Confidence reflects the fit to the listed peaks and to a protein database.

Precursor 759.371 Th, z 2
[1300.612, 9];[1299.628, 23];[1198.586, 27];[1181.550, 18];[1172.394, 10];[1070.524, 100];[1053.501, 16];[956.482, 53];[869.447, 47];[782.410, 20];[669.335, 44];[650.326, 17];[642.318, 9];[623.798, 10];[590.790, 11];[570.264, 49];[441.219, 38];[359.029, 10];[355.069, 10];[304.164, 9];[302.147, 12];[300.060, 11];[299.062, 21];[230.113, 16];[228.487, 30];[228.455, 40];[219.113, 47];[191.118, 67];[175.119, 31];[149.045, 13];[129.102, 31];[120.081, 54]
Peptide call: AFTQNSSLVEHER
Confidence: 99%
Competing matches: none in contention
Chemical formula: C64H100N20O23
Protein: Zinc finger protein 501 (ZNF501, Q96CX3)
Position in protein: 198-210
Residues whose order the peaks leave open: A1-F2
Explained peaks:
[1300.612, 9] "unassigned";[1299.628, 23] "y(11)+";[1198.586, 27] "y(10)+";[1181.550, 18] "y(10)-NH3+";[1172.394, 10] "unassigned";[1070.524, 100] "y(9)+";[1053.501, 16] "y(9)-NH3+";[956.482, 53] "y(8)+";[869.447, 47] "y(7)+";[782.410, 20] "y(6)+";[669.335, 44] "y(5)+";[650.326, 17] "y(11)++";[642.318, 9] "unassigned";[623.798, 10] "unassigned";[590.790, 11] "y(10)-H2O++";[570.264, 49] "y(4)+";[441.219, 38] "y(3)+";[359.029, 10] "unassigned";[355.069, 10] "unassigned";[304.164, 9] "y(2)+";[302.147, 12] "b(3)-H2O+";[300.060, 11] "unassigned";[299.062, 21] "unassigned";[230.113, 16] "TQ internal";[228.487, 30] "unassigned";[228.455, 40] "unassigned";[219.113, 47] "b(2)+";[191.118, 67] "a(2)+";[175.119, 31] "y(1)+";[149.045, 13] "unassigned";[129.102, 31] "unassigned";[120.081, 54] "Imm-F"

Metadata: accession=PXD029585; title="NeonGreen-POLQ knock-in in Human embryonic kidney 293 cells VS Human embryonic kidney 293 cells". Derived from Homo sapiens. Nuclear extracts (5 mg) immunoprecipitated with mNeonGreen-Trap magnetic agarose beads, on-bead trypsin/LysC digestion, C18 StageTip desalting; label-free nanoLC-MS/MS on Orbitrap Exploris 480. The sample: strain: HEK-293T; material: nuclear extract; extract: mNeonGreen-Trap immunoprecipitation. Cleaved with trypsin. Measured on Orbitrap Exploris 480 (HCD).